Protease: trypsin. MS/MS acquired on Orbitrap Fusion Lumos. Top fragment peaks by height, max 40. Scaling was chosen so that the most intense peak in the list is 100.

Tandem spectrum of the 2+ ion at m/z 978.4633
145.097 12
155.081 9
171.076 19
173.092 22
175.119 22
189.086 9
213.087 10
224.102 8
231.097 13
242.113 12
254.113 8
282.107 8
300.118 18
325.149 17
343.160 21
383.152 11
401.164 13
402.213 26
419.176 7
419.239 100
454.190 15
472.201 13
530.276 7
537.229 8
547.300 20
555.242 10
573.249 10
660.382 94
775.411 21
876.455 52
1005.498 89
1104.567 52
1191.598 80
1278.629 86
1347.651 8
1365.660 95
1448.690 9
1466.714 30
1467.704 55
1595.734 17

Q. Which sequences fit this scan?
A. ATSTETSSSVETDLQPFR
Est. probability: 99%

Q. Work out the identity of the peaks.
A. 175.119 -> y1 | 419.239 -> y3 | 547.300 -> y4 | 660.382 -> y5 | 775.411 -> y6 | 876.455 -> y7 | 1005.498 -> y8 | 1104.567 -> y9 | 1191.598 -> y10 | 1278.629 -> y11 | 1365.660 -> y12 | 1466.714 -> y13 | 173.092 -> b2 | 402.213 -> y3-NH3 | 530.276 -> y4-NH3 | 1347.651 -> y12-H2O | 1448.690 -> y13-H2O | 155.081 -> b2-H2O | 242.113 -> b3-H2O | 343.160 -> b4-H2O | 472.201 -> b5-H2O | 573.249 -> b6-H2O | 145.097 -> a2 | 171.076 -> TS-H2O internal | 189.086 -> TS internal | 213.087 -> TE-H2O internal | 231.097 -> TE internal | 419.176 -> TSTE internal

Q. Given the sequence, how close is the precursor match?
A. Referenced to the computed m/z of 978.4633, the error is 0.0 ppm.

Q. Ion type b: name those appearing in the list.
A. b2.

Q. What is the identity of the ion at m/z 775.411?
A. The identity of the m/z 775.411 peak is y6: the last 6 residues (DLQPFR), charge 1+.